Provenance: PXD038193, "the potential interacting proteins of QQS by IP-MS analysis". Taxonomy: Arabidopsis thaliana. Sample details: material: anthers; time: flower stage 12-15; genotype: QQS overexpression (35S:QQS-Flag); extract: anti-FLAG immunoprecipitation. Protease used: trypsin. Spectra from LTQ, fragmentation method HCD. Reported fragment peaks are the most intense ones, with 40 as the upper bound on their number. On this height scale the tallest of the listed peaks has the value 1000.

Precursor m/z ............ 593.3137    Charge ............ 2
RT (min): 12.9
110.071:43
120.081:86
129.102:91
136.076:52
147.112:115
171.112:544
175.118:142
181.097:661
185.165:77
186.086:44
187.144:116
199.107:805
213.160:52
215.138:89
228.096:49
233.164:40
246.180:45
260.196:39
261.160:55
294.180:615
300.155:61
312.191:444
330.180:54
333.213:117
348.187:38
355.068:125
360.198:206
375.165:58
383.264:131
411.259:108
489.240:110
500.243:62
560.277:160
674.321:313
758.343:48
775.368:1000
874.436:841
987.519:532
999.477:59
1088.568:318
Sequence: PTIVTNAEGQR - 99%
Modifications: none
Error: -1.8 ppm
Explained intensity: 86%
Cleavages seen: 9 of 10
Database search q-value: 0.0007
Measured neutral mass: 1184.613 Da
Fragment annotation:
775.37 → y7
874.44 → y8
199.11 → b2
181.10 → b2-H2O
294.18 → b3-H2O
171.11 → a2
987.52 → y9
312.19 → b3
1088.57 → y10
674.32 → y6
360.20 → y3
560.28 → y5
175.12 → y1
383.26 → a4
187.14 → TI-CO internal
489.24 → y4
411.26 → b4
215.14 → TI internal
185.17 → IV-CO internal
213.16 → IV internal
758.34 → y7-NH3
186.09 → NA internal